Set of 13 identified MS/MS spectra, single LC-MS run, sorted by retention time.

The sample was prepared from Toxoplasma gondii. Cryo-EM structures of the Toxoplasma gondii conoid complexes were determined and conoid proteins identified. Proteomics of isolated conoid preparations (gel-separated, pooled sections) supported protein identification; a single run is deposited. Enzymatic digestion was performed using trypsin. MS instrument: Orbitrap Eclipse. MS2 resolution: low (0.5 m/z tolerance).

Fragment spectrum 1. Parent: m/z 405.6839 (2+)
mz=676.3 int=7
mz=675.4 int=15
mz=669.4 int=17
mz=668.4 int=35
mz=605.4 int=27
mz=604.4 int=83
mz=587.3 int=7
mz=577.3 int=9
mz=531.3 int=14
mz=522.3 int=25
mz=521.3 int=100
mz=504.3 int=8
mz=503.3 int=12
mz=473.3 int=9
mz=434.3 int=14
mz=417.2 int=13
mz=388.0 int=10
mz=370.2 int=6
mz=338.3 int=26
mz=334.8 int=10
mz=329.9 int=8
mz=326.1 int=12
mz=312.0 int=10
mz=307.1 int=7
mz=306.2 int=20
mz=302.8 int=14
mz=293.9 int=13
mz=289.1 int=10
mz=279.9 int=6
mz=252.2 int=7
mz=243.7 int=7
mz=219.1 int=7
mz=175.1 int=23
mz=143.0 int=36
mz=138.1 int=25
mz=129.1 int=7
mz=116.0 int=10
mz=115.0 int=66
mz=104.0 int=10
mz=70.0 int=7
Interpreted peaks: 175.1 y1, 306.2 y2, 434.3 y3, 521.3 y4, 668.4 y5, 334.8 y5²⁺, 370.2 y6²⁺, 143.0 b2, 289.1 y2-NH3, 417.2 y3-NH3, 503.3 y4-H2O, 252.2 y4-H2O²⁺, 115.0 a2, 104.0 imm(M), 522.3 y4 isotope, 669.4 y5 isotope
Proposed sequence: AAM(ox)SQMR
Reliability: 0.99
Explained intensity: 54%; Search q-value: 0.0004; Precursor neutral mass: 809.353 Da; Order taken from the database: none

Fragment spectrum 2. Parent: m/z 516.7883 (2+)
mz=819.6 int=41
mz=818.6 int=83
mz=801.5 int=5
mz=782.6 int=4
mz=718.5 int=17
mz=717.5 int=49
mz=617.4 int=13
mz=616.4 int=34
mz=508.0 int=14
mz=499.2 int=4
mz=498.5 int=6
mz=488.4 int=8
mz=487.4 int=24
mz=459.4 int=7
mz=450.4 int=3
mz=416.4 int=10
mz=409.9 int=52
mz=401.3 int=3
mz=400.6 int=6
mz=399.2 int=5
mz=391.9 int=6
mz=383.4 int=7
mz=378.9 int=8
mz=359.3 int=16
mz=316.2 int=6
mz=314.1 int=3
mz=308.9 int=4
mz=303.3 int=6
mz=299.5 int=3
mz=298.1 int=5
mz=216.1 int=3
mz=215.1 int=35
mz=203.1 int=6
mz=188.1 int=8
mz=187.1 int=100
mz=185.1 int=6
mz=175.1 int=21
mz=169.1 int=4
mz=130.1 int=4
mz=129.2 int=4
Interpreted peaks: 175.1 y1, 303.3 y2, 416.4 y3, 487.4 y4, 616.4 y5, 308.9 y5²⁺, 717.5 y6, 359.3 y6²⁺, 818.6 y7, 409.9 y7²⁺, 459.4 y8²⁺, 215.1 b2, 316.2 b3, 801.5 y7-NH3, 298.1 b3-H2O, 187.1 a2, 508.0 parent-H2O²⁺, 488.4 y4 isotope, 718.5 y6 isotope, 819.6 y7 isotope
Proposed sequence: DVTTEALKR
Reliability: 0.99
Explained intensity: 83%; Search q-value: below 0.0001; Precursor neutral mass: 1031.562 Da; Order taken from the database: none

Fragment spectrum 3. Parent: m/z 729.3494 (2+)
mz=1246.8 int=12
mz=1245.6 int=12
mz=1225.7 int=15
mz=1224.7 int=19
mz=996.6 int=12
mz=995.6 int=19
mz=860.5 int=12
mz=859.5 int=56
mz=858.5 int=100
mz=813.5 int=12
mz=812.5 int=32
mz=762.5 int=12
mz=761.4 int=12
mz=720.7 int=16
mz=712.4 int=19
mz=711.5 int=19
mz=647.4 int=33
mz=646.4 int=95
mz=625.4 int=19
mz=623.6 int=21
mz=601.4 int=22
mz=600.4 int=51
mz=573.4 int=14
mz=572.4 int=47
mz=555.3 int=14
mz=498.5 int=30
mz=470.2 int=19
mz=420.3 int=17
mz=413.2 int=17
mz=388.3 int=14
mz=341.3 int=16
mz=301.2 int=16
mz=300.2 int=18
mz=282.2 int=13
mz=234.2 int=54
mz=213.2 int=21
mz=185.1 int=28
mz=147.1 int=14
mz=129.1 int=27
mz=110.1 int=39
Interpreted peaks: 147.1 y1, 234.2 y2, 420.3 y4, 646.4 y6, 761.4 y7, 858.5 y8, 995.6 y9, 498.5 y9²⁺, 1245.6 y11, 623.6 y11²⁺, 213.2 b2, 300.2 b3, 600.4 b5, 812.5 b7, 555.3 b10²⁺, 1224.7 b11, 129.1 y1-H2O, 282.2 b3-H2O, 185.1 a2, 572.4 a5, 720.7 parent-H2O²⁺, 110.1 imm(H), 601.4 b5 isotope, 647.4 y6 isotope, 813.5 b7 isotope, 859.5 y8 isotope, 996.6 y9 isotope, 1225.7 b11 isotope
Proposed sequence: VLSYHPDPEADSK
Reliability: 0.99
Explained intensity: 82%; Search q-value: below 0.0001; Precursor neutral mass: 1456.684 Da; Order taken from the database: V1-L2, P8-E9

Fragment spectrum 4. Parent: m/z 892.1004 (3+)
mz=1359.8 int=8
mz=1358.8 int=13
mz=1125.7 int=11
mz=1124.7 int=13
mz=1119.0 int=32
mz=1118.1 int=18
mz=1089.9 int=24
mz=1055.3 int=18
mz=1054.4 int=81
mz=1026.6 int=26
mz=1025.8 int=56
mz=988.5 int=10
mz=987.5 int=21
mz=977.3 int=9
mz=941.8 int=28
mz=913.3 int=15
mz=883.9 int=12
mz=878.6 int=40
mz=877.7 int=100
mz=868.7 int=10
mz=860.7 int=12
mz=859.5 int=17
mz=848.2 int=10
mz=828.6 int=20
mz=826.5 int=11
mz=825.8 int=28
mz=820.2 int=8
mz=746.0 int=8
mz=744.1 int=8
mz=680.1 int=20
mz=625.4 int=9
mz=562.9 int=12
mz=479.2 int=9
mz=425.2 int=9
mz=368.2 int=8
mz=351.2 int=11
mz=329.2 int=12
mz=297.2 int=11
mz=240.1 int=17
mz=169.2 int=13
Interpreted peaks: 329.2 y3, 859.5 y10, 987.5 y12, 1124.7 y13, 562.9 y13²⁺, 1358.8 y15, 680.1 y15²⁺, 744.1 y17²⁺, 877.7 y20²⁺, 913.3 y21²⁺, 941.8 y22²⁺, 977.3 y23²⁺, 1025.8 y24²⁺, 1054.4 y25²⁺, 1089.9 y26²⁺, 1118.1 y27²⁺, 746.0 y27³⁺, 825.8 y30³⁺, 625.4 b8, 368.2 y4-H2O, 868.7 y20-H2O²⁺, 351.2 b4-H2O, 988.5 y12 isotope, 1125.7 y13 isotope, 1359.8 y15 isotope
Proposed sequence: EAPAAGAGPAGAPGLGAPHHGAGQSGSGGPGR
Reliability: 0.90
Explained intensity: 69%; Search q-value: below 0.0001; Precursor neutral mass: 2673.279 Da; Order taken from the database: E1-A2, P3-A5, P13-L15, G16-A17, P18-H19, G21-A22, G23-G29, P30-R32

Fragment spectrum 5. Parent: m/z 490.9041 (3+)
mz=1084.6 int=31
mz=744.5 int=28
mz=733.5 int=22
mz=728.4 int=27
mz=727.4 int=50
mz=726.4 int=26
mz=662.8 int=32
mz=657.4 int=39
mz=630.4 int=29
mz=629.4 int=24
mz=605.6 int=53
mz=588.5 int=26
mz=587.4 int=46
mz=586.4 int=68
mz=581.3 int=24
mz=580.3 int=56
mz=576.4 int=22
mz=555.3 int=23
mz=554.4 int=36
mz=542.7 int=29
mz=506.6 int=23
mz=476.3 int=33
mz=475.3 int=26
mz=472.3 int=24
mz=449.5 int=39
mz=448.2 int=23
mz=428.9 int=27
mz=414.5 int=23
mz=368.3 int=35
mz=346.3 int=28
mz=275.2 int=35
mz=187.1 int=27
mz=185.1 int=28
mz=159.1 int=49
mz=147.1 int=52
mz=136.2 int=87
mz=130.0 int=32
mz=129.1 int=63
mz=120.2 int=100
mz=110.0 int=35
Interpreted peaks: 147.1 y1, 275.2 y2, 346.3 y3, 580.3 y5, 727.4 y6, 472.3 b4, 586.4 b5, 657.4 b6, 744.5 b7, 662.8 b12²⁺, 475.3 y4-H2O, 476.3 y4-NH3, 726.4 b7-H2O, 554.4 b10-H2O²⁺, 129.1 a1 or y1-H2O, 120.2 imm(F), 581.3 y5 isotope, 728.4 y6 isotope
Proposed sequence: REEGNASFSFAQK
Reliability: 0.99
Explained intensity: 50%; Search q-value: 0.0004; Precursor neutral mass: 1469.690 Da; Order taken from the database: R1-G4, S9-F10

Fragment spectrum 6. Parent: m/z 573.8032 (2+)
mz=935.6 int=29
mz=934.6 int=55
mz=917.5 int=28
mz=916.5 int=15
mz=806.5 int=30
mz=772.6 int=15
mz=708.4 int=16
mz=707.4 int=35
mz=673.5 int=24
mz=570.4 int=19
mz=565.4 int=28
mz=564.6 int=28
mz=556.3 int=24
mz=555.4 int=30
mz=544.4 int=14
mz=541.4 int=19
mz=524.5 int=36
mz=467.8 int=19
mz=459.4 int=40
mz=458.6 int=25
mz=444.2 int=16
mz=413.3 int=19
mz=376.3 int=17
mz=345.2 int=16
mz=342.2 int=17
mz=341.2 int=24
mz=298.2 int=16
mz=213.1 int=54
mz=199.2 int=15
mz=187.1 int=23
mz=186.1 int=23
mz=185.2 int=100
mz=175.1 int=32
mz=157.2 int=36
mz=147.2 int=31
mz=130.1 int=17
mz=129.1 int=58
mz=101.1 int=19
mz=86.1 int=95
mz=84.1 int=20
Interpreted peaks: 147.2 y1, 570.4 y4, 707.4 y5, 806.5 y6, 934.6 y7, 467.8 y7²⁺, 524.5 y8²⁺, 213.1 b2, 341.2 b3, 129.1 y1-H2O, 916.5 y7-H2O, 917.5 y7-NH3, 185.2 a2, 86.1 imm(L/I), 708.4 y5 isotope, 935.6 y7 isotope
Proposed sequence: VIQVHEYMK
Reliability: 0.99
Explained intensity: 55%; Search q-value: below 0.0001; Precursor neutral mass: 1145.592 Da; Order taken from the database: E6-M8

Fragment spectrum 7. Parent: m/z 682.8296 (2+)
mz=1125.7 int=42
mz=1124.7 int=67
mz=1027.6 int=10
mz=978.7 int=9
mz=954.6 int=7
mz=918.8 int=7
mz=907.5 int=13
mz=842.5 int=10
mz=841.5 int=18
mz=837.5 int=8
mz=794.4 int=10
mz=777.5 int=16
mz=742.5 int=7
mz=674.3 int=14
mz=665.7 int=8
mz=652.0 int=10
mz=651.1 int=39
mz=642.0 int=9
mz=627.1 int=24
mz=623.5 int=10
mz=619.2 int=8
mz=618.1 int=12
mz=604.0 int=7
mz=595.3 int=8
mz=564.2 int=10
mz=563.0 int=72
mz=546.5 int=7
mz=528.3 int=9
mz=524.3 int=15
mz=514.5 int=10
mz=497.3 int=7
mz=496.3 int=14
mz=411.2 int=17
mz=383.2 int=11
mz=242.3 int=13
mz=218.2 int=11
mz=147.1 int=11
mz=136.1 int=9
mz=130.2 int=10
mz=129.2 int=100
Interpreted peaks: 147.1 y1, 218.2 y2, 528.3 y4, 742.5 y6, 841.5 y7, 954.6 y8, 546.5 y9²⁺, 604.0 y10²⁺, 411.2 b4, 524.3 b5, 623.5 b6, 837.5 b8, 129.2 y1-H2O, 383.2 a4, 496.3 a5, 136.1 imm(Y), 842.5 y7 isotope
Proposed sequence: GTDHIVVDM(ox)YAK
Reliability: 0.99
Explained intensity: 39%; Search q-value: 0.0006; Precursor neutral mass: 1363.645 Da; Order taken from the database: G1-T2, V7-D8, M9-Y10

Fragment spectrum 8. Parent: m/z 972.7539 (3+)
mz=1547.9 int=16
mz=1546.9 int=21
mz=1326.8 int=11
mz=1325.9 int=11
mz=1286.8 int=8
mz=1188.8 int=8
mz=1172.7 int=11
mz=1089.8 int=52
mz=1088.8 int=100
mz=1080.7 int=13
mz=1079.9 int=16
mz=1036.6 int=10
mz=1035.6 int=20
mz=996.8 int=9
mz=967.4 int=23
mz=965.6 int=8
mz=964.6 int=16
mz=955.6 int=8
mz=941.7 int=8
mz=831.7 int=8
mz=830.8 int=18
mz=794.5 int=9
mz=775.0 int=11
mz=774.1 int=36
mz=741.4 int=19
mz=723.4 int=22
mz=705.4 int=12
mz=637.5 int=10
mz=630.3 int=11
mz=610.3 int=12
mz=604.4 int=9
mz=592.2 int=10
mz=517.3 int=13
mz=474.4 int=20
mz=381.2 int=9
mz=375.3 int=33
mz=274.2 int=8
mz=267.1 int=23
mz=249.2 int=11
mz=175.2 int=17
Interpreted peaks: 175.2 y1, 604.4 y5, 964.6 y8, 1035.6 y9, 1172.7 y10, 1286.8 y11, 1546.9 y13, 774.1 y13²⁺, 830.8 y14²⁺, 996.8 y17²⁺, 1088.8 y19²⁺, 1188.8 y21²⁺, 1325.9 y23²⁺, 381.2 b3, 741.4 b6, 941.7 b16²⁺, 705.4 b18³⁺, 249.2 b2-H2O, 610.3 b5-H2O, 723.4 b6-H2O, 267.1 b2 or y4²⁺, 965.6 y8 isotope, 1036.6 y9 isotope, 1547.9 y13 isotope
Proposed sequence: EHNC(cam)SIPSGC(cam)DLPYNHAC(cam)SIAQTER
Reliability: 0.99
Explained intensity: 63%; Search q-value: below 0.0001; Precursor neutral mass: 2915.240 Da; Order taken from the database: E1-H2, S5-I6, P7-S8, G9-D11, P13-Y14, S19-I20, A21-E24

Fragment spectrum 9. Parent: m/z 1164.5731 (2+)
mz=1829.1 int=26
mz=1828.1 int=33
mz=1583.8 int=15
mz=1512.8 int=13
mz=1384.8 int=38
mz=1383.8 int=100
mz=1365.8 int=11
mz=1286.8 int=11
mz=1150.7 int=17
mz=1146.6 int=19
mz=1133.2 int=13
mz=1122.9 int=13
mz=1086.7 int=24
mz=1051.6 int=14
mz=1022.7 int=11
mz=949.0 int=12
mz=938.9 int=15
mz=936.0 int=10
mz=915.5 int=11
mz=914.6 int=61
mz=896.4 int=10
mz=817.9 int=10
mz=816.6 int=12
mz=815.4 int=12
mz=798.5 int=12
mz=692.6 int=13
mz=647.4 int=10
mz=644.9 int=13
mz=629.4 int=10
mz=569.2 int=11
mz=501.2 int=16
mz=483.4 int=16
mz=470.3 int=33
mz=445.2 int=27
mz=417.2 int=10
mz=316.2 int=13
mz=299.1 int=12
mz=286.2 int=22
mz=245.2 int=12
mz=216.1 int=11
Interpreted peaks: 470.3 y4, 569.2 y5, 914.6 y8, 1086.7 y10, 1286.8 y12, 1383.8 y13, 692.6 y13²⁺, 1512.8 y14, 1583.8 y15, 1828.1 y17, 286.2 b3, 501.2 b5, 816.6 b8, 316.2 y3-NH3, 896.4 y8-H2O, 1365.8 y13-H2O, 483.4 b5-H2O, 798.5 b8-H2O, 915.5 y8 isotope, 1384.8 y13 isotope, 1829.1 y17 isotope
Proposed sequence: LATSQPFAEPSLGDTEDVHVSK
Reliability: 0.90
Explained intensity: 67%; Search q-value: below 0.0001; Precursor neutral mass: 2327.132 Da; Order taken from the database: L1-T3, S4-Q5, P6-F7, S11-L12, G13-D14, T15-D17, H19-K22

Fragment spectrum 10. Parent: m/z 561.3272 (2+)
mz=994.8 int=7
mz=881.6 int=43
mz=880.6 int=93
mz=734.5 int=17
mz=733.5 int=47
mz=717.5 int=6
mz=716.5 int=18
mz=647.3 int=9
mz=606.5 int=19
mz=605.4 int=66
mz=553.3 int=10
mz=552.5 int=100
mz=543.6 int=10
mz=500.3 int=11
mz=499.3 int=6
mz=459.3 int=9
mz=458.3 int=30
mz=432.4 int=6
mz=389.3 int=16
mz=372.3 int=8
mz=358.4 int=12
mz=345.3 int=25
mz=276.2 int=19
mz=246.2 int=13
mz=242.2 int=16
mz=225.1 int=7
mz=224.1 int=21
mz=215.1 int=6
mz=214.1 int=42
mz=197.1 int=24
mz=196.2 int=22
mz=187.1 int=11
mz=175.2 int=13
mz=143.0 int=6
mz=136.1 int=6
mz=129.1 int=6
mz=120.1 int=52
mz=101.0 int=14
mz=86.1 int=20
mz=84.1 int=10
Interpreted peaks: 175.2 y1, 246.2 y2, 345.3 y3, 458.3 y4, 605.4 y5, 733.5 y6, 880.6 y7, 242.2 b2, 389.3 b3, 716.5 y6-NH3, 224.1 b2-H2O, 372.3 b3-NH3, 499.3 b4-H2O, 500.3 b4-NH3, 647.3 b5-NH3, 101.0 a1, 214.1 a2, 552.5 parent-H2O²⁺, 553.3 parent-NH3²⁺, 86.1 imm(L/I), 120.1 imm(F), 459.3 y4 isotope, 606.5 y5 isotope, 717.5 y6-NH3 isotope, 734.5 y6 isotope, 881.6 y7 isotope
Proposed sequence: QLFQFIVAR
Reliability: 0.99
Explained intensity: 83%; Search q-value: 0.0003; Precursor neutral mass: 1120.640 Da; Order taken from the database: Q1-L2

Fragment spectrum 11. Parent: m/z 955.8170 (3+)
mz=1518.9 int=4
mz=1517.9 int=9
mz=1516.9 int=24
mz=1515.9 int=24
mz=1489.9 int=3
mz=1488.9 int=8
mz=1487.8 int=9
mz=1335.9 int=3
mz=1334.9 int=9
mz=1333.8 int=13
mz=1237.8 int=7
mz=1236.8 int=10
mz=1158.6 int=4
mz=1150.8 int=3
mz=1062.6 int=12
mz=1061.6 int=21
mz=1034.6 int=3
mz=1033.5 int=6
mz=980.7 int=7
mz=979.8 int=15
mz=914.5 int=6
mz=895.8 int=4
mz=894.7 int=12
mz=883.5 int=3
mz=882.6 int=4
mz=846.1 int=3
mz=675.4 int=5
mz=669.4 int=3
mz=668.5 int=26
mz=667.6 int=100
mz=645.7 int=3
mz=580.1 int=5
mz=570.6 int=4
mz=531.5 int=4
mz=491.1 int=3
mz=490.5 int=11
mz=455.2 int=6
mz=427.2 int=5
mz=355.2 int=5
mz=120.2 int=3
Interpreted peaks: 882.6 y8, 979.8 y9, 490.5 y9²⁺, 570.6 y10²⁺, 1236.8 y11, 667.6 y12²⁺, 846.1 y15²⁺, 894.7 y16²⁺, 914.5 b8-NH3, 1061.6 b9-NH3, 1158.6 b10-NH3, 1515.9 b13-NH3, 1333.8 y12 or y23²⁺, 120.2 imm(F), 980.7 y9 isotope, 1062.6 b9-NH3 isotope, 1237.8 y11 isotope, 1516.9 b13-NH3 isotope
Proposed sequence: QAERPGEYFPPPYPPC(cam)PPTVVTPLR
Reliability: 0.90
Explained intensity: 69%; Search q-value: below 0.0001; Precursor neutral mass: 2864.429 Da; Order taken from the database: Q1-F9, P11-Y13, P18-R25

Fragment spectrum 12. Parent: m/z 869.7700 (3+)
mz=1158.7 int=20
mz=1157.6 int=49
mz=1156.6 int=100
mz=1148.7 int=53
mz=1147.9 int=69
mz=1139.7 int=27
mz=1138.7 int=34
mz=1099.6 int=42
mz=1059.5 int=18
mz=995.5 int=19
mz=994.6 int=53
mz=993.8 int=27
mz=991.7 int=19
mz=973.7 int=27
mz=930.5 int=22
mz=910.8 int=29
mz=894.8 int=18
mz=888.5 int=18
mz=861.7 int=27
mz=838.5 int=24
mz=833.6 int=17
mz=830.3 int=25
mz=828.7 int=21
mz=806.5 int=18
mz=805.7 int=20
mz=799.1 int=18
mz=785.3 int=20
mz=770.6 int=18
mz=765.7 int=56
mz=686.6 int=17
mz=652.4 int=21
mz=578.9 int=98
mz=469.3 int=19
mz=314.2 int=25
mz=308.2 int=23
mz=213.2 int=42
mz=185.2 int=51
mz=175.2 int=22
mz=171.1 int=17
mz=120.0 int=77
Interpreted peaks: 469.3 y4, 770.6 y7, 930.5 y8, 1059.5 y9, 1156.6 y10, 578.9 y10²⁺, 652.4 y11²⁺, 861.7 y15²⁺, 993.8 y18²⁺, 1147.9 y21²⁺, 765.7 y21³⁺, 213.2 b2, 314.2 b3, 1138.7 b21²⁺, 185.2 a2, 120.0 imm(F), 1157.6 y10 isotope
Proposed sequence: LVTPPLPAPLFASFPEC(cam)GEDHGQK
Reliability: 0.90
Explained intensity: 57%; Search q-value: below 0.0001; Precursor neutral mass: 2606.288 Da; Order taken from the database: L1-V2, P4-L6, P7-P9, L10-S13, G18-D20, G22-K24

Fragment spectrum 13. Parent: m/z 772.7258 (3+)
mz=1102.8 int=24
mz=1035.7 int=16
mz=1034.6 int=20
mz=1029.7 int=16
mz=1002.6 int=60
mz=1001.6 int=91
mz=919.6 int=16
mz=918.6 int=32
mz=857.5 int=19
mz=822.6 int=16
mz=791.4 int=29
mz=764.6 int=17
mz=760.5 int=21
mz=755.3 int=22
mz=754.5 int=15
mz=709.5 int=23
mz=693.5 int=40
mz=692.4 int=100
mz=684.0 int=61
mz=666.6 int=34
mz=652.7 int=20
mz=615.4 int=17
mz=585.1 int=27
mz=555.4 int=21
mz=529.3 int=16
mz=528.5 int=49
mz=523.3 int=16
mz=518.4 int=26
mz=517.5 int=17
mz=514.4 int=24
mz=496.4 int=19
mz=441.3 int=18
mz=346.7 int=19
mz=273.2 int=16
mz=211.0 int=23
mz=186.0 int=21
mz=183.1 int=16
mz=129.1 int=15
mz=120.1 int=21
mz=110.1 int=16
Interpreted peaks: 692.4 y6, 346.7 y6²⁺, 791.4 y7, 1001.6 y9, 1102.8 y10, 186.0 b2, 273.2 b3, 857.5 b8, 441.3 b4-H2O, 555.4 b5-NH3, 754.5 b15-H2O²⁺, 120.1 imm(F), 693.5 y6 isotope, 1002.6 y9 isotope
Proposed sequence: NASWLEGVSGNVTPLVPFGESR
Reliability: 0.90
Explained intensity: 45%; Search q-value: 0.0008; Precursor neutral mass: 2315.156 Da; Order taken from the database: N1-A2, W4-V8, S9-V12, P14-L15, P17-R22